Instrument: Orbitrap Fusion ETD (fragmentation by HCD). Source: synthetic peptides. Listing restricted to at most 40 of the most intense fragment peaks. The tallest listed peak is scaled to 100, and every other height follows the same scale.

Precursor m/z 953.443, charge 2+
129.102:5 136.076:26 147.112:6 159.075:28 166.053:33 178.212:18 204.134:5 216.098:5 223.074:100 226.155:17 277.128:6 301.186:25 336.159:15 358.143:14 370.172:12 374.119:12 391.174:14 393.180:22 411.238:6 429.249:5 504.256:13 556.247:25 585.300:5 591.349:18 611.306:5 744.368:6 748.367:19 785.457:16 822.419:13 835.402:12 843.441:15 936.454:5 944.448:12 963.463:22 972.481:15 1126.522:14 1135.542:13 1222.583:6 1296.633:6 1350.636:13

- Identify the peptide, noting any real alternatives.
  GTTGAPKMVEYSQYGLGM(ox) (prob. 99%)

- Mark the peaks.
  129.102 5 none
136.076 26 immonium Y
147.112 6 none
159.075 28 b2
166.053 33 y1
178.212 18 none
204.134 5 none
216.098 5 internal SQ
223.074 100 y2
226.155 17 internal PK
277.128 6 none
301.186 25 none
336.159 15 y3
358.143 14 none
370.172 12 b5-H2O
374.119 12 none
391.174 14 none
393.180 22 y4
411.238 6 none
429.249 5 none
504.256 13 none
556.247 25 y5
585.300 5 internal PKMVE
591.349 18 none
611.306 5 none
744.368 6 b8
748.367 19 internal PKMVEY
785.457 16 none
822.419 13 none
835.402 12 none
843.441 15 b9
936.454 5 none
944.448 12 none
963.463 22 none
972.481 15 b10
1126.522 14 none
1135.542 13 b11
1222.583 6 b12
1296.633 6 none
1350.636 13 b13

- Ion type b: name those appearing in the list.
  b2, b8, b9, b10, b11, b12 and b13.

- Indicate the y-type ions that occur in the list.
  y1, y2, y3, y4 and y5.

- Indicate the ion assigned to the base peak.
  At m/z 223.074: y2, corresponding to the last 2 residues (GM), charge 1+.

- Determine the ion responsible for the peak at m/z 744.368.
  m/z 744.368 is b8: the first 8 residues (GTTGAPKM), charge 1+.